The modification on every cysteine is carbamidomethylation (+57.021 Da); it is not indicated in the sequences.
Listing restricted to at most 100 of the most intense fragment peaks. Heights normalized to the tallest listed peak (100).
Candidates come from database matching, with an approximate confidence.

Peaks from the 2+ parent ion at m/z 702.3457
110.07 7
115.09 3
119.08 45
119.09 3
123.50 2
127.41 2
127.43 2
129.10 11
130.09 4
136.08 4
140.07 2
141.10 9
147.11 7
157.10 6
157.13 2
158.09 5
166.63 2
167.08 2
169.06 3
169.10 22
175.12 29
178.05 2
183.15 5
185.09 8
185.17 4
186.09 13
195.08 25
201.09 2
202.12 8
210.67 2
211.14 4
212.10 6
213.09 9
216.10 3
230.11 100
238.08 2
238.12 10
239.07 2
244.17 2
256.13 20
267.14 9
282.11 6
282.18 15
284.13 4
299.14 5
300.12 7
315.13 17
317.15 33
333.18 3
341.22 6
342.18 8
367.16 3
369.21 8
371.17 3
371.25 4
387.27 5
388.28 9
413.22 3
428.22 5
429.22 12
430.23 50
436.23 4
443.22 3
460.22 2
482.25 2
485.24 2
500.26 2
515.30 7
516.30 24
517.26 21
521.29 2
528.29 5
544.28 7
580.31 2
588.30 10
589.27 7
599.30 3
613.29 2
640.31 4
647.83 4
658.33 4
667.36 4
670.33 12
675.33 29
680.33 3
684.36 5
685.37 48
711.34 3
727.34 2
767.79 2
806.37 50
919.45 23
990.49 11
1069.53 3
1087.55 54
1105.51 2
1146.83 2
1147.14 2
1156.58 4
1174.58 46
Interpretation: TQSPAIMSASPGEK
Posterior probability: 70%
Other possibilities: TQSPALMSASPGEK (prob. 25%)
Ions assigned (first sequence): {"147.11": "y1 +K", "333.18": "y3 +GE", "430.23": "y4 +P", "517.26": "y5 +S", "588.30": "y6 +A", "675.33": "y7 +S", "806.37": "y8 +M", "919.45": "y9 +I", "990.49": "y10 +A", "1087.55": "y11 +P", "544.28": "y11²⁺", "1174.58": "y12 +S", "230.11": "b2 +TQ", "317.15": "b3 +S", "485.24": "b5 +PA", "129.10": "y1-H2O", "130.09": "y1-NH3", "1069.53": "y11-H2O", "1156.58": "y12-H2O", "212.10": "b2-H2O", "213.09": "b2-NH3", "299.14": "b3-H2O", "300.12": "b3-NH3", "580.31": "b6-H2O", "711.34": "b7-H2O", "202.12": "a2", "141.10": "internal PA-CO", "157.10": "internal SP-CO", "167.08": "internal SP-H2O", "169.10": "internal PA", "185.09": "internal SP", "216.10": "internal QS", "238.12": "internal SPA-H2O", "256.13": "internal SPA", "282.18": "internal PAI", "284.13": "internal PGE", "369.21": "internal SPAI", "413.22": "internal PAIM"}

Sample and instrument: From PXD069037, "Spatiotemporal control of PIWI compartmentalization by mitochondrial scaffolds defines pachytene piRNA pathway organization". The material is from Mus musculus. The sample: material: testis; genotype: wild type; time: adult; extract: immunoprecipitate. The sample was digested using trypsin. Instrument: Q Exactive. These are deconvoluted peaks, so an ion of higher charge, the precursor included, can appear at its 1+ m/z.